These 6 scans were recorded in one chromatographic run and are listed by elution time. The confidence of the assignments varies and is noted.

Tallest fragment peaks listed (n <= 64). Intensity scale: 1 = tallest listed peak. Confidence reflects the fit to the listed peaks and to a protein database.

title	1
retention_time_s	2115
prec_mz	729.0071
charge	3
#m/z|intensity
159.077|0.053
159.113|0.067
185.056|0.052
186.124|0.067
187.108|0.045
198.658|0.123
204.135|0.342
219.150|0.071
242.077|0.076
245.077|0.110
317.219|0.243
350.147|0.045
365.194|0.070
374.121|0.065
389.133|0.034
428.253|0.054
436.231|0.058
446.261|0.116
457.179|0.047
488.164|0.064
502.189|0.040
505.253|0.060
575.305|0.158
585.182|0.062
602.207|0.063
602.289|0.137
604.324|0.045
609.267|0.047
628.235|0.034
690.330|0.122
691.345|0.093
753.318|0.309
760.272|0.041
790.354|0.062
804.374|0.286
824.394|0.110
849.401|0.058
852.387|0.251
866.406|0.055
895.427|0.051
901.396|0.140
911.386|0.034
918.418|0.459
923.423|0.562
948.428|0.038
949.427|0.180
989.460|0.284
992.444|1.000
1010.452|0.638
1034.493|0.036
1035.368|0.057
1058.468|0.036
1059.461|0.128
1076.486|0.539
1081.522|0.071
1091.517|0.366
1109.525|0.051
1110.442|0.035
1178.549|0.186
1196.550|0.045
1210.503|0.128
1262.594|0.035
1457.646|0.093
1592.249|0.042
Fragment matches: 204.135: y_2 +GK; 317.219: y_3 +I; 159.113: y_3++; 446.261: y_4 +E; 575.305: y_5 +E; 690.330: y_6 +D; 804.374: y_7 +N; 918.418: y_8 +N; 989.460: y_9 +A; 1076.486: y_10 +S; 1262.594: y_12 +SV; 849.401: y_16++; 389.133: b_4; 753.318: b_7 +VAH[Carbamidomethyl]; 852.387: b_8 +V; 923.423: b_9 +A; 1010.452: b_10 +S; 1109.525: b_11 +V; 1196.550: b_12 +S; 186.124: y_2-H2O; 187.108: y_2-NH3; 428.253: y_4-H2O; 901.396: y_8-NH3; 1058.468: y_10-H2O; 1059.461: y_10-NH3; 242.077: b_3-H2O; 992.444: b_10-H2O; 1091.517: b_11-H2O; 1178.549: b_12-H2O; 824.394: a_8; 895.427: a_9; 1081.522: a_11; 159.077: int(AS); 245.077: int(DE); 365.194: int(VAH[Carbamidomethyl]); 374.121: int(DEE); 436.231: int(AH[Carbamidomethyl]VA); 488.164: int(NDEE)
Call: GSDEVAH[Carbamidomethyl]VASVSANNDEEIGK, 75%

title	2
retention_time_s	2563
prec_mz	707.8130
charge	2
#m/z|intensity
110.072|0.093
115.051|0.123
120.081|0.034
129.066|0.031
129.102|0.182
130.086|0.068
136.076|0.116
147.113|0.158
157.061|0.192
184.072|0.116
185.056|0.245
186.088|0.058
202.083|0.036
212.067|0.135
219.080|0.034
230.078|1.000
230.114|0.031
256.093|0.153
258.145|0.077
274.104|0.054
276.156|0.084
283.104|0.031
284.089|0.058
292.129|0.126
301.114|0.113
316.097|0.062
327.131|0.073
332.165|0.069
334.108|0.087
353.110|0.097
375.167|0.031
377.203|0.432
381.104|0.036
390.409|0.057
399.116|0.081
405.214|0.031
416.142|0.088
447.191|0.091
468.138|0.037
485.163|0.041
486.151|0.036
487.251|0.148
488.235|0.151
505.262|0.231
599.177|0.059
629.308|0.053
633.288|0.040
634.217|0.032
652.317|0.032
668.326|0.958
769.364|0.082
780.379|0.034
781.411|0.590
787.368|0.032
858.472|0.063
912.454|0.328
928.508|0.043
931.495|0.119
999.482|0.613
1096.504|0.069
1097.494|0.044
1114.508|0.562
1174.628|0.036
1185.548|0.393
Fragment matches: 147.113: y_1 +K; 276.156: y_2 +E; 377.203: y_3 +T; 505.262: y_4 +Q; 668.326: y_5 +Y; 781.411: y_6 +I; 912.454: y_7 +M; 999.482: y_8 +S; 1114.508: y_9 +D; 1185.548: y_10 +A; 230.078: b_2 +NN[Deamidated]; 301.114: b_3 +A; 416.142: b_4 +D; 634.217: b_6 +SM; 129.102: y_1-H2O; 130.086: y_1-NH3; 258.145: y_2-H2O; 487.251: y_4-H2O; 488.235: y_4-NH3; 1096.504: y_9-H2O; 212.067: b_2-H2O; 283.104: b_3-H2O; 284.089: b_3-NH3; 399.116: b_4-NH3; 485.163: b_5-H2O; 486.151: b_5-NH3; 202.083: a_2; 219.080: int(SM); 230.114: int(QT); 256.093: int(ADS-H2O); 274.104: int(ADS); 292.129: int(YQ); 316.097: int(DSM-H2O); 332.165: int(SMI); 334.108: int(DSM); 405.214: int(IYQ); 447.191: int(DSMI); 136.076: imm(Y)
Call: NN[Deamidated]ADSMIYQTEK, 80% or N[Deamidated]NADSMIYQTEK, 15%
These differ only in where the modification sits.

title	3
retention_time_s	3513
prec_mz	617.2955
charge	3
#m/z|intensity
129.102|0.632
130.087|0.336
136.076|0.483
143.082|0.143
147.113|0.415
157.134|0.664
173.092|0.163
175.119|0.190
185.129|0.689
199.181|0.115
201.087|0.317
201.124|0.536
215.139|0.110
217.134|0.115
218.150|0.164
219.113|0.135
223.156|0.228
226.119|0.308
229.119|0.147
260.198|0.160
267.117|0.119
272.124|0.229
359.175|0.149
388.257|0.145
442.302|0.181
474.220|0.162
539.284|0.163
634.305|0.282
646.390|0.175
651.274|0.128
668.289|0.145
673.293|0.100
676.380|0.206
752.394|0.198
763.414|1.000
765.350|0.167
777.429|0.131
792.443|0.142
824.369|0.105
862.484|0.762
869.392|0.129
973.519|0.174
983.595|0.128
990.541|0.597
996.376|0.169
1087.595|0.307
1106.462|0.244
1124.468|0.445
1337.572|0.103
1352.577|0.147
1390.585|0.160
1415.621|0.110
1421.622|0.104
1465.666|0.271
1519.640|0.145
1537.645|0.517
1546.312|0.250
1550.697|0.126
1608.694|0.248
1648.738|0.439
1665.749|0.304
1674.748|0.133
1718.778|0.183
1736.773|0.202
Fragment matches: no ion series assigned
Call: no confident match

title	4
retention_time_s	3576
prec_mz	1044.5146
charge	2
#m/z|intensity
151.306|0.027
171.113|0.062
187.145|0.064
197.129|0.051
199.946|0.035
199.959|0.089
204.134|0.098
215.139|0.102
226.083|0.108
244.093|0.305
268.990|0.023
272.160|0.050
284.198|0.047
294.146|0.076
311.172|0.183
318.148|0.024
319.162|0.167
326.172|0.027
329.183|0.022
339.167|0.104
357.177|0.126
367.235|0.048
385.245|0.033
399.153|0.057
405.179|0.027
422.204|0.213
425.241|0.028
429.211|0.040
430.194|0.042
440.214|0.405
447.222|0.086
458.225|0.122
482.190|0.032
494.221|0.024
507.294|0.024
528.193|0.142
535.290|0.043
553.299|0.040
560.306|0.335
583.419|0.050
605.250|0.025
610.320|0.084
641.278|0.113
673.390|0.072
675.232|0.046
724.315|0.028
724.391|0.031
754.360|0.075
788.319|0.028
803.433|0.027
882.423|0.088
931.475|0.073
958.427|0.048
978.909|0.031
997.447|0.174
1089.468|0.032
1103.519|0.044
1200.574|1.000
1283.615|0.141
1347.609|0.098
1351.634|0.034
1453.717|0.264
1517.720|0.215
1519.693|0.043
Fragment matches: 204.134: y_2 +GK; 319.162: y_3 +N[Deamidated]; 447.222: y_4 +Q; 560.306: y_5 +L; 673.390: y_6 +I; 931.475: y_8 +EE; 1103.519: y_10 +GD; 1200.574: y_11 +P; 1347.609: y_12 +M[Oxidation]; 1517.720: y_14 +GI; 244.093: b_2 +EN; 357.177: b_3 +I; 458.225: b_4 +T; 429.211: y_4-H2O; 430.194: y_4-NH3; 1283.615: y_12-CH4SO; 1453.717: y_14-CH4SO; 226.083: b_2-H2O; 339.167: b_3-H2O; 440.214: b_4-H2O; 553.299: b_5-H2O; 610.320: b_6-H2O; 724.391: b_7-NH3; 1351.634: b_13-CH4SO; 329.183: a_3; 171.113: int(IG); 187.145: int(IT-CO); 197.129: int(IT-H2O); 215.139: int(IT); 272.160: int(TIG); 284.198: int(IGI); 318.148: int(GIM[Oxidation]); 385.245: int(ITIG); 399.153: int(PGDE); 528.193: int(PGDEE); 641.278: int(PGDEEI)
Call: ENITIGIM[Oxidation]PGDEEILQN[Deamidated]GK, 99%
Precursor error: +2.6 ppm
Cleavages seen: 13 of 18
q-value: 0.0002

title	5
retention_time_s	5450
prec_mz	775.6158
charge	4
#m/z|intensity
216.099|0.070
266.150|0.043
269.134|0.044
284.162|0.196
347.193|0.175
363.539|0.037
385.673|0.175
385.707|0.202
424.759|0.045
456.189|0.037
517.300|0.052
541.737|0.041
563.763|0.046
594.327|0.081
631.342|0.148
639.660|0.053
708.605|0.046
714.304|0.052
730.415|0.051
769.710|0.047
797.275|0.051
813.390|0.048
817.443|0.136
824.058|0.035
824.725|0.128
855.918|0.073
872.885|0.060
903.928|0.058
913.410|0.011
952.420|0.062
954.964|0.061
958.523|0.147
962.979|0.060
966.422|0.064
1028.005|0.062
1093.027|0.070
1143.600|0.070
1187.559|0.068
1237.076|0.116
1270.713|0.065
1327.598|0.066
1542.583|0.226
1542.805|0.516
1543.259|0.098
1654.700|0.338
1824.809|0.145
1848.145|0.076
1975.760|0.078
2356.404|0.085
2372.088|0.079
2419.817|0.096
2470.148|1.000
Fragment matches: no ion series assigned
Call: none found

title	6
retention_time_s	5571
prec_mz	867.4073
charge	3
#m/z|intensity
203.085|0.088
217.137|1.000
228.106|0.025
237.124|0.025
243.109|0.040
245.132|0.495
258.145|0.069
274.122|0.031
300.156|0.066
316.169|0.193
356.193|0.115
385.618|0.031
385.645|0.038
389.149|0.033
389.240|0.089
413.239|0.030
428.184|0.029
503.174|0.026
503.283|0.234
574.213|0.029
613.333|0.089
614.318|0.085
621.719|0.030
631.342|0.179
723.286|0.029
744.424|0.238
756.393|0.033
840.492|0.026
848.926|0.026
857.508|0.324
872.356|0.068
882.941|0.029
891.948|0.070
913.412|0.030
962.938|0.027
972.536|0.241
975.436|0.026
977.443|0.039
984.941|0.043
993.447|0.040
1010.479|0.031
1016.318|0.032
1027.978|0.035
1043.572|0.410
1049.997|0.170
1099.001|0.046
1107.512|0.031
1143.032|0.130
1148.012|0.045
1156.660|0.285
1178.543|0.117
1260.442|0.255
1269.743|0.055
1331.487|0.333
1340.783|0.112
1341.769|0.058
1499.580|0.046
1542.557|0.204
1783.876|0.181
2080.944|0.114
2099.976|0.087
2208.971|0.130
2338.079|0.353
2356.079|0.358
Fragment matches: 389.240: y_3 +LEK; 503.283: y_4 +N; 631.342: y_5 +Q; 744.424: y_6 +I; 857.508: y_7 +I; 972.536: y_8 +D; 1043.572: y_9 +A; 1156.660: y_10 +L; 1269.743: y_11 +I; 1340.783: y_12 +A; 891.948: y_16++; 1049.997: y_19++ +SND; 1107.512: y_20++ +D; 1143.032: y_21++ +A; 2356.079: y_22 +A; 1178.543: y_22++; 245.132: b_2 +IM; 316.169: b_3 +A; 1260.442: b_12; 1331.487: b_13 +A; 258.145: y_2-H2O; 613.333: y_5-H2O; 614.318: y_5-NH3; 840.492: y_7-NH3; 882.941: y_16-H2O++; 1099.001: y_20-NH3++; 2338.079: y_22-H2O; 217.137: a_2; 203.085: int(MA); 243.109: int(QN); 274.122: int(MAA); 300.156: int(LAD); 356.193: int(IQN); 389.149: int(MAAD); 413.239: int(ILAD)
Call: IMAADSNDSTTDAILADIIQNLEK and a calcium ion in place of two protons (+37.947 Da), position not fixed by the fragments, 90%

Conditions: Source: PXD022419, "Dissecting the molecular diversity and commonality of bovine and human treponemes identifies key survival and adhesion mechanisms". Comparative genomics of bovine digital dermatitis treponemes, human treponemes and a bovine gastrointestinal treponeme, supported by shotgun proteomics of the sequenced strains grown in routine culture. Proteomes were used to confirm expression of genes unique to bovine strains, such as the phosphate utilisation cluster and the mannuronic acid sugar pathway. The sample: organism: Treponema phagedenis; material: cell pellet. Proteins were subjected to digestion with trypsin. Mass spectrometer used: Q Exactive.